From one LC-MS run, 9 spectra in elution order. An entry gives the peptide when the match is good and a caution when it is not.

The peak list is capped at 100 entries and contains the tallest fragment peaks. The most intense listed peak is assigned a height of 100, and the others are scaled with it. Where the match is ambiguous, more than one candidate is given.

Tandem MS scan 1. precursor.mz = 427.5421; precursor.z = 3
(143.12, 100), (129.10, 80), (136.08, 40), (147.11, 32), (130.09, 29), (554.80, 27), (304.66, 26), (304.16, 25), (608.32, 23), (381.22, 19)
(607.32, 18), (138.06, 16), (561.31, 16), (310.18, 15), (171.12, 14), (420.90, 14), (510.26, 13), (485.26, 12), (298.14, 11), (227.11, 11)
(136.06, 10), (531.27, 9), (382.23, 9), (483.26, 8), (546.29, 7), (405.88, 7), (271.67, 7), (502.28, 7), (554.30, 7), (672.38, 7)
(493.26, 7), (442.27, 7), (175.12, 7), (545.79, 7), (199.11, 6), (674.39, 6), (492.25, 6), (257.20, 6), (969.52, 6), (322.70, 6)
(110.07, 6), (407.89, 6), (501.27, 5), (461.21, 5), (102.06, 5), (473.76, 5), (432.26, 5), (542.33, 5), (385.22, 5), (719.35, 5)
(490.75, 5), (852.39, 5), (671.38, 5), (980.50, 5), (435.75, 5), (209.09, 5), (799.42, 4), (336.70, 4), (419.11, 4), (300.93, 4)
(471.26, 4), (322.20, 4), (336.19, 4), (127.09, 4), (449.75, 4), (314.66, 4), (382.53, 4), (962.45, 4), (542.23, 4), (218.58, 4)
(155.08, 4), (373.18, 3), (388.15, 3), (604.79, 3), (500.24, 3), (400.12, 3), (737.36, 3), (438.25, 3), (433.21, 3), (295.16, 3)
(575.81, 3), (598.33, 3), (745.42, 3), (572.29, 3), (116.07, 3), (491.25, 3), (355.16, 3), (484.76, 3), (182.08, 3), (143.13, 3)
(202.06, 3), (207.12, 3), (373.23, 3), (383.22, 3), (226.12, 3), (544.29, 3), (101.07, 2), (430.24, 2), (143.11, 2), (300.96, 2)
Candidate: AM[Oxidation]DSNAIEKER at M+1
Conf.: high, 90%
Could also be: nothing close
Calculated mass: 1278.5874 Da; Share of listed intensity explained: 11%; Protein: Large ribosomal subunit assembly factor BipA (typA, A0A1D2L7H3); Protein positions: 44-54
Fragment ions:
304.16	y2
561.31	y4
531.27	y9²⁺
405.88	precursor-CH4SO³⁺
175.12	y1
674.39	y5
102.06	E immonium
473.76	y8²⁺
432.26	y3
542.23	b6-CH4SO
155.08	b2-CH4SO
604.79	y10²⁺
745.42	y6
430.24	y7²⁺

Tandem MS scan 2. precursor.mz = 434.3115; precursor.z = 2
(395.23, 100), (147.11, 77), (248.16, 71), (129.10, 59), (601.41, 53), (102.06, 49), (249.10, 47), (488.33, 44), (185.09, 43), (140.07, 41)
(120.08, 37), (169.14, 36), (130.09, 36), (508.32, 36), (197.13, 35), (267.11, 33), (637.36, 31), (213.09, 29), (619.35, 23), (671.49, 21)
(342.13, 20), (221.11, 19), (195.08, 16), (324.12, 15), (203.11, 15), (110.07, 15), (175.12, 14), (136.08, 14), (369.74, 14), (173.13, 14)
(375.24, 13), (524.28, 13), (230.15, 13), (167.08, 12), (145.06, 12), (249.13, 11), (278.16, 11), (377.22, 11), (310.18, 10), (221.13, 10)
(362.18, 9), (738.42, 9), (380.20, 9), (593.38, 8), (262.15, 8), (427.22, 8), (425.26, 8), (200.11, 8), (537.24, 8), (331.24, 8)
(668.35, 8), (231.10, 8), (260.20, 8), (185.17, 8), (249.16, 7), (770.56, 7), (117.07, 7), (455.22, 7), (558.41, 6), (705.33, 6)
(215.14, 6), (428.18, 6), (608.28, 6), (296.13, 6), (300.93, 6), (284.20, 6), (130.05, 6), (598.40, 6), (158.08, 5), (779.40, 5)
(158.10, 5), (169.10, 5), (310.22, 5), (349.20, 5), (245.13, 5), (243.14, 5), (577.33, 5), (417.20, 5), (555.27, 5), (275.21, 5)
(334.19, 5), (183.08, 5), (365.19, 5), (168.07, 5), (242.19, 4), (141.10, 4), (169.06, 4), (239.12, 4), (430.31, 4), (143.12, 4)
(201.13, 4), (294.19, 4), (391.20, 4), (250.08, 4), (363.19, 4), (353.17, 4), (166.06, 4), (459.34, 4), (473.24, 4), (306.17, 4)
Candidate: PVIVALKK
Conf.: very high, 98%
Could also be: nothing close
Calculated mass: 866.5953 Da; Share of listed intensity explained: 19%; Protein: lipoate--protein ligase (lplJ, A0A1D2LUD1); Protein positions: 105-112; Peptide ends: one end was not made by the enzyme
Fragment ions:
147.11	y1
129.10	y1-H2O
169.14	a2
130.09	y1-NH3
197.13	b2
671.49	y6
770.56	y7
558.41	y5
310.22	b3
275.21	y2
459.34	y4

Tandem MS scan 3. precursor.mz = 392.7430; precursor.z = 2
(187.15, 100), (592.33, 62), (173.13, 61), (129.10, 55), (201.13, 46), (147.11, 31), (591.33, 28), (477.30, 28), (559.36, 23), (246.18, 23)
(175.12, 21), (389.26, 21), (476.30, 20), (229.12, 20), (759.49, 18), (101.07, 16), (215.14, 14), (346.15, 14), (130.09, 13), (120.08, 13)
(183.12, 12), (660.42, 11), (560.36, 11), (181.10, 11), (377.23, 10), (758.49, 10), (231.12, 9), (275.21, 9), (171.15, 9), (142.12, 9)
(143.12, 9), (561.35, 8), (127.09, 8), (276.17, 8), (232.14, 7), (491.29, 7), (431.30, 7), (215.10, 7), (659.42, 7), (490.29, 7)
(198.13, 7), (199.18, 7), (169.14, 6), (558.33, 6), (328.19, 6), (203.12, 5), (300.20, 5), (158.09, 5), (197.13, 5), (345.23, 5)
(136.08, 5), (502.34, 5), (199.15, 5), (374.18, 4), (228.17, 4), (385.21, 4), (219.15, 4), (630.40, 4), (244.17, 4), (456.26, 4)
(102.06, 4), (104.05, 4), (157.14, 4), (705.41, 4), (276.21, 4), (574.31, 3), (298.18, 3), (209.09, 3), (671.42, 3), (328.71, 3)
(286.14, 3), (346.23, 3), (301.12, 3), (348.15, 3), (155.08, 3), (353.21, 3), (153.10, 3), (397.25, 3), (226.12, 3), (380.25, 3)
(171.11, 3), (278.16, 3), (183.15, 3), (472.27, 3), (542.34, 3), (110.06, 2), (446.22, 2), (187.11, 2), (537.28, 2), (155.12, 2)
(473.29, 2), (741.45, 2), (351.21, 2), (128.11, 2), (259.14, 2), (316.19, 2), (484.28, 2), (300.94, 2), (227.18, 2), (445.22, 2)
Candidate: [Delta:H(2)C(2)]-QAGLLTR
Conf.: low, 40%
Could also be: nothing close
Fragment ions:
559.36	y5
175.12	y1
389.26	y3
101.07	Q immonium
127.09	a1
276.17	y2
198.13	a2
158.09	y1-NH3
502.34	y4
630.40	y6
209.09	b2-NH3
155.08	b1
226.12	b2
542.34	y5-NH3
259.14	y2-NH3

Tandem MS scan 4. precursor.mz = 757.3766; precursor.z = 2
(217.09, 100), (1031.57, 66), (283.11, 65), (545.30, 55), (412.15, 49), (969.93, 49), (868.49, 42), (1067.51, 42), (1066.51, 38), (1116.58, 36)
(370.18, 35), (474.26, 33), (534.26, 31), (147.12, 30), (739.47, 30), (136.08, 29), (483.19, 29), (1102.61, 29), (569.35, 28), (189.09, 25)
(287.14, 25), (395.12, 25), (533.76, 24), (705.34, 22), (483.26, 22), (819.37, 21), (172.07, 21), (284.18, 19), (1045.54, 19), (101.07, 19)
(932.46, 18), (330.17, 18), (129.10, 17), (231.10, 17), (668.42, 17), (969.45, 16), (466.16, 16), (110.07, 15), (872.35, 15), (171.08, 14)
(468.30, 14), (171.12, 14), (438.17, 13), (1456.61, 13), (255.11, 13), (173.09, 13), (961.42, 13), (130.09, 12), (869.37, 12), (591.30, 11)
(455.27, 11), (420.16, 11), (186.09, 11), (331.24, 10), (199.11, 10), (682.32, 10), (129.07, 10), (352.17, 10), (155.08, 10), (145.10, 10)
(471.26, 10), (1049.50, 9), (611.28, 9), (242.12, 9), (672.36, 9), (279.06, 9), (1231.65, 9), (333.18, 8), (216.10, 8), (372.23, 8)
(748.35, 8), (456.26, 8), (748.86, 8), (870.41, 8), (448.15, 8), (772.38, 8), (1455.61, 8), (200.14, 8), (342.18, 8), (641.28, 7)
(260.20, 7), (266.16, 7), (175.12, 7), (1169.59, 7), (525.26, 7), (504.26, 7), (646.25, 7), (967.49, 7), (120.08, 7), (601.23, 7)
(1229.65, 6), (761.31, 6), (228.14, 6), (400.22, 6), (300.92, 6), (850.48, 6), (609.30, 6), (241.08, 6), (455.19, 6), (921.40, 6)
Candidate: D[Dehydrated]GQEAYEAVTHALK
Conf.: high, 85%
Could also be: nothing close
Calculated mass: 1512.7209 Da; Share of listed intensity explained: 30%
Fragment ions:
1031.57	y9
283.11	b3
412.15	b4
147.12	y1
136.08	Y immonium
483.19	b5
1102.61	y10
569.35	y5
395.12	b4-NH3
101.07	Q immonium
129.10	y1-H2O
668.42	y6
466.16	b5-NH3
110.07	H immonium
468.30	y4
255.11	a3
130.09	y1-NH3
331.24	y3
1231.65	y11
748.86	precursor-NH3²⁺
260.20	y2
646.25	b6
850.48	y8-H2O
455.19	a5

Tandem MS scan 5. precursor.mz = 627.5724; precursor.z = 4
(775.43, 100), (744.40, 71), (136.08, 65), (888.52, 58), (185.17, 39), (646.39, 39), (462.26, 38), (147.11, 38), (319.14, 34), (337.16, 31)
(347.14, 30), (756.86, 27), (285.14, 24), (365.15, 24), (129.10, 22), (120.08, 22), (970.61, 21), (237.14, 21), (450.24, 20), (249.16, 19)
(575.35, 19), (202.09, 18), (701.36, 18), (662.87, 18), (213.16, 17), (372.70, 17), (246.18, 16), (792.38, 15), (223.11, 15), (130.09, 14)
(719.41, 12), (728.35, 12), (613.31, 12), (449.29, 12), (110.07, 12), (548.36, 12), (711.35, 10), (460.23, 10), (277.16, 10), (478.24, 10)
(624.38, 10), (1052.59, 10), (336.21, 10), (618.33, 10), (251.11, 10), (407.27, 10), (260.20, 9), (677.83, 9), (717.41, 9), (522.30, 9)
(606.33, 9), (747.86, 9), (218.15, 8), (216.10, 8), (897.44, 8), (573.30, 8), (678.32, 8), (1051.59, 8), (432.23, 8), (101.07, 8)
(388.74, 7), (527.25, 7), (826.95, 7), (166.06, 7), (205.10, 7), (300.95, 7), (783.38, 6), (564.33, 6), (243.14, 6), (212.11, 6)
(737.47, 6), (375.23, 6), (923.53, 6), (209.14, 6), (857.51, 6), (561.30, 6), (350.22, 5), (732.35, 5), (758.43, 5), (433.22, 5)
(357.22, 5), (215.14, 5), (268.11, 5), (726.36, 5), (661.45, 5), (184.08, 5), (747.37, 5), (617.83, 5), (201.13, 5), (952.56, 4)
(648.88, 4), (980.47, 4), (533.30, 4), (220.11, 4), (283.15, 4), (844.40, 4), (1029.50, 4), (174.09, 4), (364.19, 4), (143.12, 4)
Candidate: VIVHVIDM[Oxidation]AGTEGRDPYDDFLK at M+1
Conf.: very high, 99%
Could also be: nothing close
Calculated mass: 2505.2210 Da; Share of listed intensity explained: 32%
Fragment ions:
136.08	Y immonium
185.17	a2
462.26	b8²⁺
147.11	y1
756.86	y13²⁺
129.10	y1-H2O
120.08	F immonium
213.16	b2
792.38	y14²⁺
130.09	y1-NH3
728.35	y12²⁺
613.31	y10²⁺
449.29	b4
110.07	H immonium
548.36	b5
336.21	VHV internal
407.27	y3
260.20	y2
677.83	y11²⁺
522.30	y4
747.86	y13-H2O²⁺
897.44	y7
388.74	b7²⁺
783.38	y14-H2O²⁺
350.22	IVH internal
732.35	y19³⁺
661.45	b6
1029.50	y18²⁺

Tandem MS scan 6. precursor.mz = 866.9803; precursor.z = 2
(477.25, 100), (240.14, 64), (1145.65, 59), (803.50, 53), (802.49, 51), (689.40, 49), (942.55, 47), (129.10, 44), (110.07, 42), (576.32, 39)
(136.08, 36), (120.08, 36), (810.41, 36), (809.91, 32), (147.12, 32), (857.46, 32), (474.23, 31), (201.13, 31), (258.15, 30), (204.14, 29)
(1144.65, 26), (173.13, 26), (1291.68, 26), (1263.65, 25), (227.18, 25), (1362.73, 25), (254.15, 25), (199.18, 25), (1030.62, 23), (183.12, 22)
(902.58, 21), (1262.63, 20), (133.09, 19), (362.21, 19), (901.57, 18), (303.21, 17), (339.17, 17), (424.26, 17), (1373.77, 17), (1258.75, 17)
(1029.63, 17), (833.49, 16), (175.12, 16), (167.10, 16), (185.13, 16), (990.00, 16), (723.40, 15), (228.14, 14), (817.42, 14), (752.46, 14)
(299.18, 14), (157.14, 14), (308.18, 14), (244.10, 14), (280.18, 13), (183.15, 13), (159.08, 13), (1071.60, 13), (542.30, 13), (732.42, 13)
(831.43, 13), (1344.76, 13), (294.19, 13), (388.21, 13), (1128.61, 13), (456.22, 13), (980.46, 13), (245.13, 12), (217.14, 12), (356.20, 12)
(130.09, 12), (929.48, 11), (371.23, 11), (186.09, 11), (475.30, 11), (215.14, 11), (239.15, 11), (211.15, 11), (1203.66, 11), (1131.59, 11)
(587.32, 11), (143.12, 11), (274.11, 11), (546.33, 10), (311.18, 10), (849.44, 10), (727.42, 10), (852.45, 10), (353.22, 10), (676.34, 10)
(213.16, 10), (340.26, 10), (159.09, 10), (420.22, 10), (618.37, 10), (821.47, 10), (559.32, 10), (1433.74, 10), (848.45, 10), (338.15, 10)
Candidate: ASVIAYE[Carbamidomethyl]PIWAIGTGK
Conf.: moderate, 70%
Could also be: nothing close
Fragment ions:
240.14	b3-H2O
942.55	y9
129.10	y1-H2O
136.08	Y immonium
147.12	y1
258.15	b3
204.14	y2
1291.68	y11
1362.73	y12
362.21	y4
424.26	b5-H2O
159.08	b2
732.42	y7
130.09	y1-NH3
371.23	b4
475.30	y5
546.33	y6
353.22	b4-H2O
159.09	W immonium

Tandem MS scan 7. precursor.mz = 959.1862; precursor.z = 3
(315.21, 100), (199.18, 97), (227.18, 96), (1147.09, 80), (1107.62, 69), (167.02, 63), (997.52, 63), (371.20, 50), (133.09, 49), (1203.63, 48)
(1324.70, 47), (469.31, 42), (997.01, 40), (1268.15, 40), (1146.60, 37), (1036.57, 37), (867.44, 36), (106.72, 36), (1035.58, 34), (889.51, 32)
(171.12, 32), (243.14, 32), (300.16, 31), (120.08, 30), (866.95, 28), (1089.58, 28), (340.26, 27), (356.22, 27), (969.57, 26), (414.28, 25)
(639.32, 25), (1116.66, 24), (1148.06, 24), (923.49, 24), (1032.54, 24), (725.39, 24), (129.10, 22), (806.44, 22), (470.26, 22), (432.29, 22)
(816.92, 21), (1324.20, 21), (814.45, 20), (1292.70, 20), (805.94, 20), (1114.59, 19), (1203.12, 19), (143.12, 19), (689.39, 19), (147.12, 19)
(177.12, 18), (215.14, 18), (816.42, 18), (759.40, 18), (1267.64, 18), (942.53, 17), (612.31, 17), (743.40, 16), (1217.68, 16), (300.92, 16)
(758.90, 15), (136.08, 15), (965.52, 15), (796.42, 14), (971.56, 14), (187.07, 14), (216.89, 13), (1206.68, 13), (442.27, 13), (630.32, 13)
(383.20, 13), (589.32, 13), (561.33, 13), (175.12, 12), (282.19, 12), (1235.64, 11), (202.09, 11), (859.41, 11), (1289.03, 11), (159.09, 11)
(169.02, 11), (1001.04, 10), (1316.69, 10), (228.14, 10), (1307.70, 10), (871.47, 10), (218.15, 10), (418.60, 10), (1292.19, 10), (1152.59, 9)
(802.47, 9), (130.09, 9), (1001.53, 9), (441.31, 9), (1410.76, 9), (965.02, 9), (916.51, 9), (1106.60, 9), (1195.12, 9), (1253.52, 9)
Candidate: IILELN[Deamidated]NAFITPIEREDM[Oxidation]LELTNR at M+1
Conf.: moderate, 75%
Could also be: IILELNN[Deamidated]AFITPIEREDM[Oxidation]LELTNR at M+1 [very low, 10%]
Fragment ions under the best match:
199.18	a2
227.18	b2
1147.09	y19²⁺
997.52	y16²⁺ iso1
1203.63	y20²⁺
1324.70	y22²⁺
469.31	b4
997.01	y16²⁺
1268.15	y21²⁺
867.44	y14²⁺ iso1
120.08	F immonium
866.95	y14²⁺
340.26	b3
923.49	y15²⁺
1032.54	y17²⁺
816.92	y13²⁺ iso1
816.42	y13²⁺
965.52	y16-CH4SO²⁺ iso1
175.12	y1
441.31	a4
965.02	y16-CH4SO²⁺

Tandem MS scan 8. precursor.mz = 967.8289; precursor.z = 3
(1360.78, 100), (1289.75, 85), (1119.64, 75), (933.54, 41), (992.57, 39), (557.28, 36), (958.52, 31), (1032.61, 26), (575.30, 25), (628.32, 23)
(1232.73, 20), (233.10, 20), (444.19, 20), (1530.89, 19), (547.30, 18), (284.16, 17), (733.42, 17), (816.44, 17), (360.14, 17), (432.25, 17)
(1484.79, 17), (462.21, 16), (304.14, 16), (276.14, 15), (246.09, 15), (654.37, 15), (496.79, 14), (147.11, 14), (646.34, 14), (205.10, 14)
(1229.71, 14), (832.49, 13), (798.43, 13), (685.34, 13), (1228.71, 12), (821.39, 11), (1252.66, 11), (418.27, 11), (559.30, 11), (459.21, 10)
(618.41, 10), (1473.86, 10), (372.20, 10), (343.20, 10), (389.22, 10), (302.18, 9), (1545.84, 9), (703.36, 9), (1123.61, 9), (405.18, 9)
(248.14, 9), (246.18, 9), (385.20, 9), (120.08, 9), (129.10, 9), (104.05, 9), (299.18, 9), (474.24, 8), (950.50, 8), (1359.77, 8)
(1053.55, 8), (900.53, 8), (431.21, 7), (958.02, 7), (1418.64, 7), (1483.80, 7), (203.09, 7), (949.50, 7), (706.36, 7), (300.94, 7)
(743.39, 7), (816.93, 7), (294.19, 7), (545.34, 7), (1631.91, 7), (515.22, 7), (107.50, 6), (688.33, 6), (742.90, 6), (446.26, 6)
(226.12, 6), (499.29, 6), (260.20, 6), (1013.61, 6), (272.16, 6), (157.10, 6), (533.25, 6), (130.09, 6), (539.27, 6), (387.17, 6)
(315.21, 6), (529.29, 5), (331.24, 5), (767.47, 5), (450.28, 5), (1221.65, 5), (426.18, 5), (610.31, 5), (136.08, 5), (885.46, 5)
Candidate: MNNVFSDKITLNN[Deamidated]GVEMPQIGFGVFK at M+1
Conf.: moderate, 75%
Could also be: MNNVFSDKITLN[Deamidated]NGVEMPQIGFGVFK at M+1 [very low, 15%]
Protein: Aldo/keto reductase (ytbE, A0A1D2LK16); Protein positions: 1-26
Fragment ions under the best match:
992.57	y9
360.14	b3
246.09	b2
654.37	y6
496.79	y9²⁺
147.11	y1
1252.66	y11
459.21	b4
1123.61	y10
120.08	F immonium
129.10	y1-H2O
104.05	M immonium
299.18	y5²⁺
431.21	a4
294.19	y2
130.09	y1-NH3
450.28	y4
1221.65	y22²⁺

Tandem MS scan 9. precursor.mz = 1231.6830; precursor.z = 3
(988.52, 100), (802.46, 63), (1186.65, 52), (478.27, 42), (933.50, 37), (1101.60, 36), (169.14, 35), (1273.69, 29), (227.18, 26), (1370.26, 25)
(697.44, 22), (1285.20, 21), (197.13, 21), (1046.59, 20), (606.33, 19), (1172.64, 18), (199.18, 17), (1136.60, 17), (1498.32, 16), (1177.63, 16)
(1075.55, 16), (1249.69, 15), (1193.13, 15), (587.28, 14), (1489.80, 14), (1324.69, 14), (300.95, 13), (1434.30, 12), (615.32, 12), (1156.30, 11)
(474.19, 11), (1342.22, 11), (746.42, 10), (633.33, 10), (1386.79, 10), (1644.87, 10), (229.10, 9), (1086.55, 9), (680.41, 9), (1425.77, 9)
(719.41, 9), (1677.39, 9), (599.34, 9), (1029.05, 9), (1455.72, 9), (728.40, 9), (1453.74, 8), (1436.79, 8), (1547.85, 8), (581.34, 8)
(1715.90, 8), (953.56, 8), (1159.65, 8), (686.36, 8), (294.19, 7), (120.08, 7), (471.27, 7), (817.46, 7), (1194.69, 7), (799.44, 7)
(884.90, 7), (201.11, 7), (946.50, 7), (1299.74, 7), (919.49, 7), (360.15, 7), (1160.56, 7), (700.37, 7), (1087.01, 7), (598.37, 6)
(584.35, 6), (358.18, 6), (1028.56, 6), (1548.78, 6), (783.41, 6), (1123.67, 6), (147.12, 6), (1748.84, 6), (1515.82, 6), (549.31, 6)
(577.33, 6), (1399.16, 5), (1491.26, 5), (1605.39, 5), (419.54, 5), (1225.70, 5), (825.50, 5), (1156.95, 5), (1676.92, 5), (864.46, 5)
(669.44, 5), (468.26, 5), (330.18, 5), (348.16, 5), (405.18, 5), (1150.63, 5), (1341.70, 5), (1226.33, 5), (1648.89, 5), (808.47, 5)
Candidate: LLLGSNVQQGLALITDTNIYQHLPGLAEAATSLEK at M+1
Conf.: high, 90%
Could also be: nothing close
Calculated mass: 3690.9832 Da; Share of listed intensity explained: 31%; Protein: CCA-adding enzyme (cca, A0A1D2KUV8); Protein positions: 203-237
Fragment ions:
1186.65	y12
227.18	b2
1370.26	y26²⁺
697.44	b7
1285.20	y24²⁺
199.18	a2
1136.60	y21²⁺
1498.32	y28²⁺
1249.69	y23²⁺
1193.13	y22²⁺
1489.80	y28-NH3²⁺
1434.30	y27²⁺
680.41	b7-NH3
1425.77	y27-NH3²⁺
719.41	y7
1436.79	y14
1547.85	y29²⁺
581.34	b6-NH3
953.56	b9
1194.69	b12
1299.74	y13
919.49	y9
598.37	b6
358.18	GSNV internal
1028.56	y19²⁺
1123.67	b11
147.12	y1
577.33	y5
825.50	b8
1676.92	y32²⁺
864.46	y16²⁺
669.44	a7
808.47	b8-NH3

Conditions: Recorded for this sample: material: bacterial cells; medium: meat simulation medium; time: exponential growth phase. The digesting enzyme was trypsin. The fragmentation method was HCD, and the measurements were made on Q Exactive HF-X.